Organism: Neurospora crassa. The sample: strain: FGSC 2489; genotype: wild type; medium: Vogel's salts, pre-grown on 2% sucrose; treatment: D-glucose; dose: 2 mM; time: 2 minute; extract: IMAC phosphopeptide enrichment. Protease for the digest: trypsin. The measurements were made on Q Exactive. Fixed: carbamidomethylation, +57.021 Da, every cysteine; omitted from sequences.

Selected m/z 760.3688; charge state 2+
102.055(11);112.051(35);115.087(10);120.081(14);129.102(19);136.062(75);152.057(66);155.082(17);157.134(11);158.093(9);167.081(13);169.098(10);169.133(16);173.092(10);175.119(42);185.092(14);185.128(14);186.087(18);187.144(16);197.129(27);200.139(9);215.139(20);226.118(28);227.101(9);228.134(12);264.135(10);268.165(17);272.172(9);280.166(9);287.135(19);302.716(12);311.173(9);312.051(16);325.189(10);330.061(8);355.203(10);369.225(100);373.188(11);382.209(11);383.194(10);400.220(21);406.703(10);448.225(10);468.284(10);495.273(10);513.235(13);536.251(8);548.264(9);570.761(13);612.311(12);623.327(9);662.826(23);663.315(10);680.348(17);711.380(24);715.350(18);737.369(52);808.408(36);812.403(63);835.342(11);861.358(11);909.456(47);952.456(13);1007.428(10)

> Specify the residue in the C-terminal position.
Arginine, written R.

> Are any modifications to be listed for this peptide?
Yes, as follows: phosphorylation on S13.

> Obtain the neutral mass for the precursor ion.
From (m/z − 1.00728) × 2 we get 1518.723 Da.

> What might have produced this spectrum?
LTANLTAGGGAGS[Phospho]PPR - 99%

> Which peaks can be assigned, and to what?
369.225 y3
737.369 y9-H3PO4
909.456 y11-H3PO4
175.119 y1
808.408 y10-H3PO4
197.129 b2-H2O
711.380 prec-H3PO4++
400.220 b4
215.139 b2
287.135 internal TAN
186.087 internal AGG
268.165 b3-H2O
680.348 y8-H3PO4
187.144 a2
835.342 y9
382.209 b4-H2O
495.273 y5-H3PO4
1007.428 y11
383.194 b4-NH3
623.327 y7-H3PO4
158.093 y1-NH3
272.172 y2

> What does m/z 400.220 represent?
The signal at m/z 400.220 is annotated b4: the first 4 residues (LTAN), charge 1+.

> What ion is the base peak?
The ion y3 gives the peak at m/z 369.225; it corresponds to the last 3 residues (PPR), charge 1+.